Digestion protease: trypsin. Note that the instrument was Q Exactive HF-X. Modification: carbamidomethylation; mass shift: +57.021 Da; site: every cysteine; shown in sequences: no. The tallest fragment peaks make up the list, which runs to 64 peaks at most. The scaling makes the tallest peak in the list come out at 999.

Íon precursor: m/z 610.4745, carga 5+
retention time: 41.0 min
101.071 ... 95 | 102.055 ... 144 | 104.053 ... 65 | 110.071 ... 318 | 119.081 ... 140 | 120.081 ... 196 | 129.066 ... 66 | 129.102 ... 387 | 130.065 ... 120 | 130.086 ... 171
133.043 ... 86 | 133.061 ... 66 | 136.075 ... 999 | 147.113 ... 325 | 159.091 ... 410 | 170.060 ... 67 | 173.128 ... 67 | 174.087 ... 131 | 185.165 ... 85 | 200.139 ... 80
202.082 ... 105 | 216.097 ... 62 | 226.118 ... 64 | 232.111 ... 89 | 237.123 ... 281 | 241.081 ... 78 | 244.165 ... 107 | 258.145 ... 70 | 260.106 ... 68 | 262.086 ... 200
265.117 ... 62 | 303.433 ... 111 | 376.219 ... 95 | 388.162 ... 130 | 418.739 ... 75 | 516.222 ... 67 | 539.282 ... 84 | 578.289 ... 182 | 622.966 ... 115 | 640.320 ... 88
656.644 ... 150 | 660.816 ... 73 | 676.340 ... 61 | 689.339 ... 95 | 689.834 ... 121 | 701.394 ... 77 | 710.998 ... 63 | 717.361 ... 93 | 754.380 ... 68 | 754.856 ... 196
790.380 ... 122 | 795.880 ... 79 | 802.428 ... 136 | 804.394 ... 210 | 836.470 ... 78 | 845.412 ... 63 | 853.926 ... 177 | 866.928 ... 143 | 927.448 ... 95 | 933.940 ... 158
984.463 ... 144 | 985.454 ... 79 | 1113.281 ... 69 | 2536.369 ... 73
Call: NSWQEGDTYTCVVMHEALHNHYTQK (0.99)
Molecular formula: C131H190N38O43S2
Calculated monoisotopic mass: 3047.3290 Da
Intensity explained: 70%
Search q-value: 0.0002
Observed mass: 3047.336 Da
Stretches of unproven order: N1-S2, E5-T8, H15-L18, T23-Q24
Assignments: {"101.071": "imm(Q)", "102.055": "imm(E)", "104.053": "imm(M)", "110.071": "imm(H)", "129.102": "y1-H2O", "130.086": "y1-NH3", "133.043": "imm(C(cam))", "136.075": "imm(Y)", "147.113": "y1", "159.091": "imm(W)", "174.087": "a2", "202.082": "b2", "226.118": "y5+++", "232.111": "internal-CV-CO", "237.123": "internal-TY-CO", "258.145": "y2-NH3", "260.106": "internal-CV", "262.086": "internal-TC", "265.117": "internal-TY", "376.219": "y3", "388.162": "b3", "516.222": "b4", "539.282": "y4", "622.966": "y15+++", "656.644": "y16+++", "676.340": "y5", "689.339": "y11++", "710.998": "y17+++", "754.856": "y12++", "790.380": "y6", "795.880": "y13-NH3++", "804.394": "y13++", "845.412": "y14-NH3++", "853.926": "y14++", "927.448": "y7", "933.940": "y15++", "984.463": "y16++"}